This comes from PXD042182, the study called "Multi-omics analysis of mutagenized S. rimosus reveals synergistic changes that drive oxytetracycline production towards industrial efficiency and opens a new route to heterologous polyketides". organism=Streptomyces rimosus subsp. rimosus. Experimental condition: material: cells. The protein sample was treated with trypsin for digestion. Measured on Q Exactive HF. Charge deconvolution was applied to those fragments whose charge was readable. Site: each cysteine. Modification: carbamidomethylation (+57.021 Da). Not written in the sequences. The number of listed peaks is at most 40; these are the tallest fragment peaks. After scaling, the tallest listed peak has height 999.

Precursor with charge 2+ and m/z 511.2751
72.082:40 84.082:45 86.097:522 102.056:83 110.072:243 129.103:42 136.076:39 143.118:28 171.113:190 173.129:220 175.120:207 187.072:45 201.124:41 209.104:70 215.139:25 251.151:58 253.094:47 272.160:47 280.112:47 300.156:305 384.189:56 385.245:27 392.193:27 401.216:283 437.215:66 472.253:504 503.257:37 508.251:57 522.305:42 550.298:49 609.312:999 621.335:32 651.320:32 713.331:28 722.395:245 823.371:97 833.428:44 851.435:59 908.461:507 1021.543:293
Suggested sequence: IGEIHAPER
Confidence: 0.99
PTMs: none
Formula: C44H72N14O14
Calculated monoisotopic mass: 1020.5352 Da
Precursor error: +0.4 ppm
Matched intensity: 85%
Source protein: Endonuclease YhcR (yhcR2, A0ABY3ZAI3)
Measured neutral mass: 1020.536 Da
Matched peaks:
72.082 40 ?
84.082 45 ?
86.097 522 immonium L/I
102.056 83 immonium E
110.072 243 immonium H
129.103 42 ?
136.076 39 ?
143.118 28 a2+
171.113 190 b2+
173.129 220 ?
175.120 207 y1+
187.072 45 int(GE)
201.124 41 ?
209.104 70 int(HA)
215.139 25 ?
251.151 58 int(IH)
253.094 47 ?
272.160 47 a3+
280.112 47 ?
300.156 305 b3+
384.189 56 y3-NH3+
385.245 27 ?
392.193 27 ?
401.216 283 y3+
437.215 66 int(GEIH)
472.253 504 y4+
503.257 37 ?
508.251 57 ?
522.305 42 a5+
550.298 49 b5+
609.312 999 y5+
621.335 32 b6+
651.320 32 ?
713.331 28 ?
722.395 245 y6+
823.371 97 ?
833.428 44 y7-H2O+
851.435 59 y7+
908.461 507 y8+
1021.543 293 parent+